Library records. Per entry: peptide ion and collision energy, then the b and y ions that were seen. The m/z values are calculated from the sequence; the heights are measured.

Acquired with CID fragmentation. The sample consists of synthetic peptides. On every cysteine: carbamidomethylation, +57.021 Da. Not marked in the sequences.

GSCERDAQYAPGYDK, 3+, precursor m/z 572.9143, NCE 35
262.140 13 (y2)
290.142 132 (y5^2+)
305.091 11 (b3)
325.661 54 (y6^2+)
353.135 6 (b6^2+)
388.653 79 (b7^2+)
407.193 113 (y7^2+)
425.203 33 (y3)
434.134 22 (b4)
452.683 499 (b8^2+)
471.222 73 (y8^2+)
482.225 54 (y4)
534.214 505 (b9^2+)
564.254 60 (y10^2+)
579.277 999 (y5)
590.235 57 (b5)
618.259 25 (b11^2+)
642.304 50 (y11^2+)
646.770 11 (b12^2+)
650.314 400 (y6)
705.262 49 (b6)
706.826 86 (y12^2+)
728.302 21 (b13^2+)
776.299 83 (b7)
785.815 33 (b14^2+)
786.841 246 (y13^2+)
813.378 633 (y7)
904.358 133 (b8)
941.436 33 (y8)
1012.473 6 (y9)
1067.421 27 (b9)
1127.500 2 (y10)
1138.458 65 (b10)

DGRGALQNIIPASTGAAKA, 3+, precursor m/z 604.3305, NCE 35
173.056 1 (b2)
209.126 1 (y5^2+)
218.150 13 (y2)
229.111 6 (b5^2+)
289.187 10 (y3)
303.166 2 (y7^2+)
329.157 4 (b3)
349.683 7 (b7^2+)
360.224 7 (y4)
386.178 1 (b4)
387.211 245 (y9^2+)
406.704 55 (b8^2+)
417.246 13 (y5)
443.753 97 (y10^2+)
457.215 10 (b5)
463.246 717 (b9^2+)
500.295 19 (y11^2+)
518.293 38 (y6)
519.788 999 (b10^2+)
557.317 23 (y12^2+)
570.299 182 (b6)
647.349 39 (b13^2+)
676.362 28 (y8)
677.888 16 (y14^2+)
697.873 23 (b14^2+)
698.358 45 (b7)
713.407 22 (y15^2+)
726.384 13 (b15^2+)
761.902 16 (b16^2+)
773.415 725 (y9)
797.421 195 (b17^2+)
812.401 78 (b8)
848.479 7 (y18^2+)
886.499 122 (y10)
925.485 102 (b9)
999.583 4 (y11)
1038.569 71 (b10)
1113.626 3 (y12)

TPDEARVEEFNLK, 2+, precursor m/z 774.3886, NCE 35
260.197 87 (y2)
314.135 37 (b3)
374.240 109 (y3)
385.196 10 (b7^2+)
390.200 4 (y6^2+)
443.177 50 (b4)
449.717 14 (b8^2+)
514.214 87 (b5)
514.238 87 (b9^2+)
517.785 7 (y8^2+)
521.308 449 (y4)
553.304 304 (y9^2+)
587.772 110 (b10^2+)
617.825 947 (y10^2+)
644.794 441 (b11^2+)
650.351 320 (y5)
670.315 165 (b6)
675.338 999 (y11^2+)
701.336 251 (b12^2+)
723.865 164 (y12^2+)
769.384 1 (b7)
779.393 52 (y6)
878.462 111 (y7)
898.427 409 (b8)
1027.469 648 (b9)
1034.563 48 (y8)
1105.600 157 (y9)
1174.537 302 (b10)
1234.643 48 (y10)
1288.580 424 (b11)
1349.670 38 (y11)
1401.664 355 (b12)
1446.722 3 (y12)

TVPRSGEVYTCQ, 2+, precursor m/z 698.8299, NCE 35
201.123 4 (b2)
298.176 1 (b3)
307.107 42 (y2)
364.190 1 (b7^2+)
408.155 57 (y3)
413.725 1 (b8^2+)
454.277 13 (b4)
495.256 2 (b9^2+)
541.309 6 (b5)
545.780 3 (b10^2+)
550.245 1 (y9^2+)
571.218 102 (y4)
598.331 7 (b6)
598.772 999 (y10^2+)
625.795 15 (b11^2+)
648.306 3 (y11^2+)
670.286 29 (y5)
727.373 38 (b7)
799.329 4 (y6)
826.442 151 (b8)
856.351 5 (y7)
943.383 15 (y8)
989.505 124 (b9)
1090.553 69 (b10)
1099.484 3 (y9)
1196.536 126 (y10)
1250.583 48 (b11)

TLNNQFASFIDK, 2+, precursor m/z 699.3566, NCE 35
215.139 96 (b2)
262.140 222 (y2)
329.182 37 (b3)
375.224 172 (y3)
414.219 1 (y7^2+)
443.225 73 (b4)
478.248 16 (y8^2+)
522.292 349 (y4)
535.269 37 (y9^2+)
571.283 208 (b5)
592.291 924 (y10^2+)
609.324 688 (y5)
648.833 119 (y11^2+)
680.361 665 (y6)
718.352 60 (b6)
789.389 74 (b7)
827.430 999 (y7)
876.421 43 (b8)
955.488 286 (y8)
1023.489 43 (b9)
1069.531 334 (y9)
1136.573 108 (b10)
1183.574 810 (y10)
1251.600 77 (b11)
1296.658 2 (y11)

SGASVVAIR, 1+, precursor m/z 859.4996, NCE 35
288.203 179 (y2)
303.130 113 (b4)
359.240 359 (y3)
402.198 617 (b5)
458.309 499 (y4)
501.267 557 (b6)
557.377 579 (y5)
572.304 999 (b7)
644.409 357 (y6)
685.388 411 (b8)
715.446 356 (y7)
772.468 146 (y8)

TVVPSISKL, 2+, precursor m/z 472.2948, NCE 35
201.123 457 (b2)
230.660 1 (y4^2+)
260.197 18 (y2)
300.192 378 (b3)
322.703 41 (y6^2+)
347.229 23 (y3)
372.237 251 (y7^2+)
397.245 12 (b4)
406.747 68 (b8^2+)
421.771 4 (y8^2+)
460.313 5 (y4)
484.277 2 (b5)
547.345 11 (y5)
597.361 21 (b6)
644.398 999 (y6)
684.393 29 (b7)
743.466 666 (y7)
812.488 38 (b8)
842.535 3 (y8)

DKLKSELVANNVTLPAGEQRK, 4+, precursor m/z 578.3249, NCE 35
179.110 1 (b3^2+)
187.443 18 (y4^3+)
216.140 11 (y3^2+)
230.129 7 (y6^3+)
234.466 3 (b6^3+)
243.158 13 (b4^2+)
244.129 41 (b2)
272.160 6 (b7^3+)
300.175 19 (y8^3+)
303.214 8 (y2)
305.183 1 (b8^3+)
309.172 9 (y5^2+)
333.858 4 (y9^3+)
344.690 19 (y6^2+)
351.195 9 (b6^2+)
357.213 34 (b3)
366.877 9 (b10^3+)
366.880 9 (y10^3+)
393.217 330 (y7^2+)
404.891 18 (b11^3+)
404.895 18 (y11^3+)
407.737 48 (b7^2+)
431.272 44 (y3)
437.914 18 (b12^3+)
442.909 19 (y12^3+)
449.759 74 (y8^2+)
457.271 211 (b8^2+)
466.588 100 (y13^3+)
471.596 50 (b13^3+)
485.308 51 (b4)
492.790 113 (b9^2+)
499.611 54 (y14^3+)
500.283 596 (y9^2+)
509.291 17 (b14^3+)
537.306 42 (y15^3+)
541.642 76 (b15^3+)
549.811 535 (b10^2+)
549.817 535 (y10^2+)
560.315 130 (y4)
572.340 33 (b5)
580.320 2 (y16^3+)
584.328 15 (b17^3+)
606.833 568 (b11^2+)
606.838 568 (y11^2+)
609.330 29 (y17^3+)
617.337 59 (y5)
656.367 142 (b12^2+)
663.860 634 (y12^2+)
688.374 55 (y6)
689.723 408 (y19^3+)
699.378 999 (y13^2+)
701.383 88 (b6)
706.891 64 (b13^2+)
732.422 38 (y20^3+)
748.913 221 (y14^2+)
763.433 85 (b14^2+)
785.426 321 (y7)
805.455 45 (y15^2+)
814.467 102 (b7)
869.976 6 (y16^2+)
875.989 1 (b17^2+)
898.510 29 (y8)
913.492 165 (y17^2+)
913.535 165 (b8)
940.510 2 (b18^2+)
977.539 1 (y18^2+)
984.572 46 (b9)
999.558 36 (y9)
1004.539 2 (b19^2+)
1082.590 4 (b20^2+)
1098.615 8 (b10)
1098.627 8 (y10)
1212.658 3 (b11)
1212.670 3 (y11)
1397.750 1 (y13)